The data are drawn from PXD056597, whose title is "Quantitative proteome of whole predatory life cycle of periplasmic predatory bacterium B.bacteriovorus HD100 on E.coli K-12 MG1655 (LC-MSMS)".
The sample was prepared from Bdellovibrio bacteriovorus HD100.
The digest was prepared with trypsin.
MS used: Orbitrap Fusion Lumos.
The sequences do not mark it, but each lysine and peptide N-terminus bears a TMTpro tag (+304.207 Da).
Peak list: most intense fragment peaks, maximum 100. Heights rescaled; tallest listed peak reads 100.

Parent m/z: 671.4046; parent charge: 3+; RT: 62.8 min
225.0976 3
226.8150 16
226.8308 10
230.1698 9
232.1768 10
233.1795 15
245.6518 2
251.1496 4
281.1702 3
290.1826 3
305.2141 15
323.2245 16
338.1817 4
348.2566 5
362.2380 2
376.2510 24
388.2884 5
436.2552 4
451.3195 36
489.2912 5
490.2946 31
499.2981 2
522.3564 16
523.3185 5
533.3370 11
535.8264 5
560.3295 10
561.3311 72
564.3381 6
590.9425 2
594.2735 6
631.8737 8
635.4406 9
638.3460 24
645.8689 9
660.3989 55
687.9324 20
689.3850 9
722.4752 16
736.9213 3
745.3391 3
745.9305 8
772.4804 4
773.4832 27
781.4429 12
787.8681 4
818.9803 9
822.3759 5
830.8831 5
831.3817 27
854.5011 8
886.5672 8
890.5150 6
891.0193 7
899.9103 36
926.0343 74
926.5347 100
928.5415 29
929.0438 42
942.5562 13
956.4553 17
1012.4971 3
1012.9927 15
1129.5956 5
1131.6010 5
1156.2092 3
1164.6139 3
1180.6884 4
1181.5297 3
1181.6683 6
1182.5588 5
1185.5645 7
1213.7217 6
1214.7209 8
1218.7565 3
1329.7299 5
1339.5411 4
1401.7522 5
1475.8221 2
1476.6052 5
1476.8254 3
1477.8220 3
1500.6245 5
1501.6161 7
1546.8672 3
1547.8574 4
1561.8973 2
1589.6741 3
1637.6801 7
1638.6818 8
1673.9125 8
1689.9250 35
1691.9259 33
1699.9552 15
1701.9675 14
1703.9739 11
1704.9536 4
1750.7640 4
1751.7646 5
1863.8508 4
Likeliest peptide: AFDKGYSLAK (99%)
Modified residues: only the fixed ones; Chemical formula: C75[13C]21H153N15[15N]6O24; Monoisotopic mass: 2011.1924 Da; Mass error: -0.2 ppm; Bonds covered: 9 of 9; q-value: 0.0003; Protein's organism: Bdellovibrio bacteriovorus; Neutral mass: 2011.192 Da
Peak identities: 305.21 -> whole tag, 348.26 -> a1, 376.25 -> b1, 451.32 -> y1, 522.36 -> y2, 523.32 -> b2, 535.83 -> b4^2, 564.34 -> b5^2, 635.44 -> y3, 638.35 -> b3, 645.87 -> b6^2, 687.93 -> y7^2, 689.39 -> b7^2, 722.48 -> y4, 736.92 -> b8-H2O^2, 745.93 -> b8^2, 781.44 -> b9^2, 818.98 -> y9^2, 942.56 -> y6, 1561.90 -> b9